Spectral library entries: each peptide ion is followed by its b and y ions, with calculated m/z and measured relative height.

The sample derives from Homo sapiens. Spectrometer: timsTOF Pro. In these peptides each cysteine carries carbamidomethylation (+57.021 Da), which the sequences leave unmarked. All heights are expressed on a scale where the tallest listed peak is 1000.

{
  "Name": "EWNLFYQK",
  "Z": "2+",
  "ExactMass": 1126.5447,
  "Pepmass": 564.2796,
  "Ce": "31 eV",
  "mz": [438.235, 812.430, 430.172, 585.303, 698.387, 275.171, 998.509, 316.129, 543.256, 690.325, 981.446],
  "height": [1000, 887, 468, 414, 332, 244, 198, 182, 175, 162, 134],
  "annotation": ["y3", "y6", "b3", "y4", "y5", "y2", "y7", "b2", "b4", "b5", "b7"]
}

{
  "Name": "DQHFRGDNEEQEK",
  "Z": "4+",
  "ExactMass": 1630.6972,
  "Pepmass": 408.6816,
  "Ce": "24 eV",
  "mz": [485.710, 550.231, 404.214, 428.688, 528.220, 533.257, 371.175, 626.284, 381.152, 970.413],
  "height": [1000, 797, 695, 648, 648, 641, 484, 461, 438, 320],
  "annotation": ["b8^2", "b9^2", "y3", "b7^2", "b4", "y4", "b6^2", "y10^2", "b3", "b8"]
}

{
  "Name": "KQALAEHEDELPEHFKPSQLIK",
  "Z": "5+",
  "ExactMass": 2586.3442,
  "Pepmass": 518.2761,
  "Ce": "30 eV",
  "mz": [501.340, 454.235, 745.860, 576.270, 389.714, 260.197, 512.319, 662.375, 549.327, 632.812, 441.282, 511.749, 960.588, 328.198, 907.463, 588.372, 641.362, 373.281, 1151.533, 685.424, 813.519, 778.421, 814.389, 1264.617],
  "height": [1000, 628, 623, 618, 555, 534, 534, 502, 492, 487, 466, 440, 403, 351, 340, 335, 314, 288, 241, 236, 230, 215, 58, 47],
  "annotation": ["y4", "b8^2", "b13^2", "b10^2", "b7^2", "y2", "b5", "y11^2", "y9^2", "b11^2", "b4", "b9^2", "y8", "b3", "b8", "y5", "b6", "y3", "b10", "y6", "y7", "b7", "b14^2", "b11"]
}

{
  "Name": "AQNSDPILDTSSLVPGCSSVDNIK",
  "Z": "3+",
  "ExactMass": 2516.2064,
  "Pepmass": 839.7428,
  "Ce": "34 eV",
  "mz": [538.756, 1076.504, 516.205, 588.290, 782.388, 839.426, 954.453, 260.197, 588.335, 1175.573, 675.367, 979.451, 489.267, 1441.717, 401.178, 1159.563, 762.399, 1142.532, 726.342, 839.901, 922.430, 1229.564, 1342.649],
  "height": [1000, 347, 254, 200, 198, 194, 177, 167, 149, 139, 127, 127, 121, 121, 119, 115, 101, 97, 83, 77, 63, 20, 18],
  "annotation": ["y10^2", "y10", "b5", "y11^2", "y15^2", "b8", "b9", "y2", "y5", "y11", "y6", "y9", "y4", "b14", "b4", "y22^2", "y7", "b11", "b7", "y16^2", "y8", "b12", "b13"]
}

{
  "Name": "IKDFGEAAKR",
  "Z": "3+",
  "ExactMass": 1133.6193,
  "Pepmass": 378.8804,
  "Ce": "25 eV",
  "mz": [511.275, 893.448, 778.421, 447.227, 631.352, 445.288, 761.383, 574.331, 374.251],
  "height": [1000, 750, 628, 608, 581, 567, 514, 459, 412],
  "annotation": ["y9^2", "y8", "y7", "y8^2", "y6", "y4", "b7", "y5", "y3"]
}